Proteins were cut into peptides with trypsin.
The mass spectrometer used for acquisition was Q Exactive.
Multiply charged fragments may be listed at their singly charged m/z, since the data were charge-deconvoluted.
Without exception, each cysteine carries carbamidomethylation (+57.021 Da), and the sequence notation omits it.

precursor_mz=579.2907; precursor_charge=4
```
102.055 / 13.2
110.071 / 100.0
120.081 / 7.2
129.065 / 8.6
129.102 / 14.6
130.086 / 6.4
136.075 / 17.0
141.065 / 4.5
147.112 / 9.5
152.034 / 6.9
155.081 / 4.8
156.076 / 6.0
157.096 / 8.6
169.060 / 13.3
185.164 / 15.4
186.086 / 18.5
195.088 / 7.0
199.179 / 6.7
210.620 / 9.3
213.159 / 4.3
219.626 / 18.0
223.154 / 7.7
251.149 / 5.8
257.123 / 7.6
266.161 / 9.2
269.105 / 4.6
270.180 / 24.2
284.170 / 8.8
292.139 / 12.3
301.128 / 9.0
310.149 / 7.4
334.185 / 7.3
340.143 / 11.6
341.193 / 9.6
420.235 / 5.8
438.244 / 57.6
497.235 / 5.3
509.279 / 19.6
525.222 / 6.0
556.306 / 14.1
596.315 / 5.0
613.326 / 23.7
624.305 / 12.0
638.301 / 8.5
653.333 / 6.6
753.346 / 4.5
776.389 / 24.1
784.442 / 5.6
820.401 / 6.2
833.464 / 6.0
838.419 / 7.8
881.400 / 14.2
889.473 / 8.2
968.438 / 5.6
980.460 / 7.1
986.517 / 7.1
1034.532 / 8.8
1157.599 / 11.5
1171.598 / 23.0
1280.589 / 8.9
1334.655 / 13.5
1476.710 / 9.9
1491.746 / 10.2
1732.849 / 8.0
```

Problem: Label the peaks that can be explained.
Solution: 147.112 = y1 +K; 284.170 = y2 +H; 341.193 = y3 +G; 438.244 = y4 +P; 219.626 = y4²⁺; 509.279 = y5 +A; 624.305 = y6 +D; 753.346 = y7 +E; 881.400 = y9 +GA; 980.460 = y10 +V; 1280.589 = y12 +HY; 1476.710 = y14 +PV; 186.086 = b2 +GQ; 257.123 = b3 +A; 525.222 = b5 +MH; 638.301 = b6 +I; 838.419 = b8 +TV; 1034.532 = b10 +PV; 1171.598 = b11 +H; 1334.655 = b12 +Y; 129.102 = y1-H2O; 130.086 = y1-NH3; 266.161 = y2-H2O; 420.235 = y4-H2O; 169.060 = b2-NH3; 820.401 = b8-H2O; 129.065 = GA internal; 155.081 = PG internal; 157.096 = VG internal; 195.088 = GH internal; 223.154 = HI-CO internal; 251.149 = HI internal; 269.105 = MH internal; 292.139 = PGH internal; 301.128 = HY internal; 334.185 = PVH internal; 340.143 = AMH internal; 596.315 = PVHYV internal; 653.333 = PVHYVG internal; 102.055 = Imm-E; 110.071 = Imm-H; 136.075 = Imm-Y

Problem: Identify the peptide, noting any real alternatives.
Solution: GQAMHITVPVHYVGAEDAPGHK
How sure: almost certain, 99%

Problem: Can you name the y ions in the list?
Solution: y1, y2, y3, y4, y5, y6, y7, y9, y10, y12 and y14.

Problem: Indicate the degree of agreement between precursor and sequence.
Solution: m/z (calc) = 579.2904; error = +0.5 ppm.

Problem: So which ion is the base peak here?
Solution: mz=110.071; ion=Imm-H; description=the immonium ion of histidine

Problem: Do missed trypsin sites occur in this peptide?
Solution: No, none.